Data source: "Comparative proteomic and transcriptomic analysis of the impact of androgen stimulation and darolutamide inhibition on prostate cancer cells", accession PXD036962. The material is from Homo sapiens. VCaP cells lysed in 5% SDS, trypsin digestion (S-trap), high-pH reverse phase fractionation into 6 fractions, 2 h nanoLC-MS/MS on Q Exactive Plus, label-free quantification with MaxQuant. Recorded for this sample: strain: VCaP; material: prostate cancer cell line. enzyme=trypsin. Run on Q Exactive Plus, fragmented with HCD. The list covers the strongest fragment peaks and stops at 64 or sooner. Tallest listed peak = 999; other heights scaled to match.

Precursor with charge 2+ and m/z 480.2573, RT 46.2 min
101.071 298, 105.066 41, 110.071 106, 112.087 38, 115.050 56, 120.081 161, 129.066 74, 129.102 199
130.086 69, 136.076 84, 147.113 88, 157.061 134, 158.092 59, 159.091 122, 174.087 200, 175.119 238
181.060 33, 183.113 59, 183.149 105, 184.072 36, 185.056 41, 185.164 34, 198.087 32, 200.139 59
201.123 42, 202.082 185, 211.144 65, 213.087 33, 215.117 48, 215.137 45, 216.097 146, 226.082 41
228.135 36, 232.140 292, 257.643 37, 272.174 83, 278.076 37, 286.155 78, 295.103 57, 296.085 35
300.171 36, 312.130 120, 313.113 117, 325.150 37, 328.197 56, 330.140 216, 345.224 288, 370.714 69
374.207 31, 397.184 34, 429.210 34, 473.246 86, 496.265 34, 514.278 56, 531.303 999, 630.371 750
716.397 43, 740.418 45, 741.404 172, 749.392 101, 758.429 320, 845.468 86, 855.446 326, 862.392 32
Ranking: {"NSQVWLGR": "firm, 99%"}
Formula: C42H66N14O12
Explained intensity: 68%
Bonds covered: 7 of 7
From protein: Kallikrein-2 (KLK2, P20151)
Residues: 70-77
Species: Homo sapiens
Neutral mass: 958.500 Da
Fragment matches: 531.303 [y(4)], 630.371 [y(5)], 758.429 [y(6)], 101.071 [immonium Q], 232.140 [y(2)], 345.224 [y(3)], 175.119 [y(1)], 330.140 [b(3)], 174.087 [a(2)], 202.082 [b(2)], 741.404 [y(6)-NH3], 216.097 [internal SQ], 159.091 [immonium W], 312.130 [b(3)-H2O], 313.113 [b(3)-NH3], 845.468 [y(7)], 272.174 [internal WL-CO], 286.155 [internal VW], 200.139 [internal QV-CO], 158.092 [y(1)-NH3], 328.197 [y(3)-NH3], 514.278 [y(4)-NH3], 185.056 [b(2)-NH3], 112.087 [immonium R-NH3], 257.643 [y(4)-NH3^2], 228.135 [internal QV], 300.171 [internal WL], 184.072 [b(2)-H2O], 429.210 [b(4)], 198.087 [internal SQ-H2O]